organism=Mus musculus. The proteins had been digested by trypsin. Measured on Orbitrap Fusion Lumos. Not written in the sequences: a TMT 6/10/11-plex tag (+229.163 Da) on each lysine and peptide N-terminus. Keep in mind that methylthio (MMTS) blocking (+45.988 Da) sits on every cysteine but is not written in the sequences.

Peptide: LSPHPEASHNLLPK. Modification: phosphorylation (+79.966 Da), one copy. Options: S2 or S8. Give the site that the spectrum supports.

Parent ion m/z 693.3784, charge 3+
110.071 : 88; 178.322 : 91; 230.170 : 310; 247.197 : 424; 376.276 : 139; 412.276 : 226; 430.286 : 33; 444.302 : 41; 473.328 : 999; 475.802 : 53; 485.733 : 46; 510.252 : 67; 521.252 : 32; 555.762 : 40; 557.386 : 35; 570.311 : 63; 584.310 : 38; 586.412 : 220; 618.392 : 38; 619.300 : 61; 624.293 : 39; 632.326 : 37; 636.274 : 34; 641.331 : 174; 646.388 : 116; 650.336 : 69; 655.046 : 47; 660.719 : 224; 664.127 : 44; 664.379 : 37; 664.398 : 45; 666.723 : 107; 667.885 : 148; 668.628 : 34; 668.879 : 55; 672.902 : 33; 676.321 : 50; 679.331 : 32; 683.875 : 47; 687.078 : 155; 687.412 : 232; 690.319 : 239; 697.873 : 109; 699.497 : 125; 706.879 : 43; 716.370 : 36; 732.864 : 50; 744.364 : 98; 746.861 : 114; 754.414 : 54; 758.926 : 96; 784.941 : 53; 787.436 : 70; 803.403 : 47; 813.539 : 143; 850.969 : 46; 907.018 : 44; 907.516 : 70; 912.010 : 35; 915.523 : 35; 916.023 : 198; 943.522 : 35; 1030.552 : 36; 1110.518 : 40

b2 at 510.252, y10(2+) at 667.885 and b4 at 744.364 will fit S2 but will not fit S8. The answer is S2, corresponding to LS(+79.97)PHPEASHNLLPK.

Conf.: 99%
Fragment assignments:
imm. H	110.071
intact tag	230.170
y1	376.276
b2-H3PO4	412.276
y2	473.328
y6(2+)	475.802
b6(2+)	485.733
b2	510.252
b7(2+)	521.252
b8-H2O(2+)	555.762
b9-H3PO4(2+)	584.310
y3	586.412
b9-H2O(2+)	624.293
internal PEASHN	636.274
b10-H3PO4(2+)	641.331
b4-H3PO4	646.388
parent-H3PO4(3+)	660.719
y10(2+)	667.885
b10(2+)	690.319
b11-H3PO4(2+)	697.873
y4	699.497
a4	716.370
b4	744.364
b11(2+)	746.861
b12-H3PO4(2+)	754.414
y12(2+)	784.941
b12(2+)	803.403
y5	813.539
b7-H3PO4	943.522
b8-H3PO4	1030.552
b8-H2O	1110.518